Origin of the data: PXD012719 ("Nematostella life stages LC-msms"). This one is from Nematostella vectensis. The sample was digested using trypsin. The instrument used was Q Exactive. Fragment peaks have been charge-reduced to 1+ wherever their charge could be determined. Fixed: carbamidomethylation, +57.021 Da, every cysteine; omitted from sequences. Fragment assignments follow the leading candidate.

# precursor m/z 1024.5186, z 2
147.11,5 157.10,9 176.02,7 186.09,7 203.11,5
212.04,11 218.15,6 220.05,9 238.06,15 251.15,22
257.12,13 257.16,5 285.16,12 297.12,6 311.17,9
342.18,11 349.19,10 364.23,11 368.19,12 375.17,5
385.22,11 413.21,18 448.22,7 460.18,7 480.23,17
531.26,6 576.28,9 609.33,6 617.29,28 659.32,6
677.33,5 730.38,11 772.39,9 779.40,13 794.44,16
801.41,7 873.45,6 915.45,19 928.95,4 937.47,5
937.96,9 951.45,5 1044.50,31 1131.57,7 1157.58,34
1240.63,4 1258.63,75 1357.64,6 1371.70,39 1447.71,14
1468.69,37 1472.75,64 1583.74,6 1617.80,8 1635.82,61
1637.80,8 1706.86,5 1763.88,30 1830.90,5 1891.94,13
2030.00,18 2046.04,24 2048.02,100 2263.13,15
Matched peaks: y1 +K = 147.11, y2 +A = 218.15, y3 +M = 349.19, y4 +M = 480.23, y5 +H = 617.29, y6 +L = 730.38, y7 +A = 801.41, y8 +N = 915.45, y9 +E = 1044.50, y10 +L = 1157.58, y11 +T = 1258.63, y12 +L = 1371.70, y13 +T = 1472.75, y14 +Y = 1635.82, y15 +A = 1706.86, y16 +G = 1763.88, y17 +Q = 1891.94, b2 +GV = 157.10, b3 +Q = 285.16, b4 +G = 342.18, b5 +A = 413.21, b6 +Y = 576.28, b7 +T = 677.33, b17 = 1830.90, b18²⁺ +A = 951.45, y14-H2O = 1617.80, y17-H2O²⁺ = 937.47, y17-NH3²⁺ = 937.96, b7-H2O = 659.32, b8-H2O = 772.39, b9-H2O = 873.45, a3 = 257.16, a5 = 385.22, prec = 2048.02, internal-QG = 186.09, internal-LH = 251.15, internal-QGA = 257.12
Peptide call: GVQGAYTLTLENALHMMAK [99%]
PTMs: none; Elemental formula: C89H146N24O27S2; Precursor mass error: -0.2 ppm; Backbone bonds with an ion: 17 of 18; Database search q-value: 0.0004; Species: Nematostella vectensis; Precursor neutral mass: 2047.023 Da